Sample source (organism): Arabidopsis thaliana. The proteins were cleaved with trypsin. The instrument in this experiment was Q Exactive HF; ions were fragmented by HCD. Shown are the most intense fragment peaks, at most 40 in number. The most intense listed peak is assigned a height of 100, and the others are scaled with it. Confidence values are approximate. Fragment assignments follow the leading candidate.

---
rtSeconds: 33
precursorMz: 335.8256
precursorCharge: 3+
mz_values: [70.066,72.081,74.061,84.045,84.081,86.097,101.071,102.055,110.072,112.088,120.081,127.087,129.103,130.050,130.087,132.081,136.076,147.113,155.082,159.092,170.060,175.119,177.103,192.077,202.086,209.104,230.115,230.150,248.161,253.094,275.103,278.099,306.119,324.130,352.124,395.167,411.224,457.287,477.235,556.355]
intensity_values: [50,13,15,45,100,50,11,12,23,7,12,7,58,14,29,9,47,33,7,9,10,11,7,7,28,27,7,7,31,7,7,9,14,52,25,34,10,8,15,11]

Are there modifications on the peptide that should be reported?
No modifications to list.

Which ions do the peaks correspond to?
| m/z | ion |
|---|---|
| 147.113 | y1 +K |
| 74.061 | y1^2 |
| 248.161 | y2 +T |
| 411.224 | y3 +Y |
| 209.104 | b2 +AH |
| 324.130 | b3 +D |
| 395.167 | b4 +A |
| 129.103 | y1-H2O |
| 130.087 | y1-NH3 |
| 230.150 | y2-H2O |
| 306.119 | b3-H2O |
| 84.045 | Imm-E-H2O |
| 84.081 | Imm-K-NH3 |
| 102.055 | Imm-E |
| 110.072 | Imm-H |
| 136.076 | Imm-Y |

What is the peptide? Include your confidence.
{"AHDAAEYTK": "confident"}

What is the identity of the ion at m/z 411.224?
The ion observed at m/z 411.224 is y3. It represents the last 3 residues (YTK), charge 1+.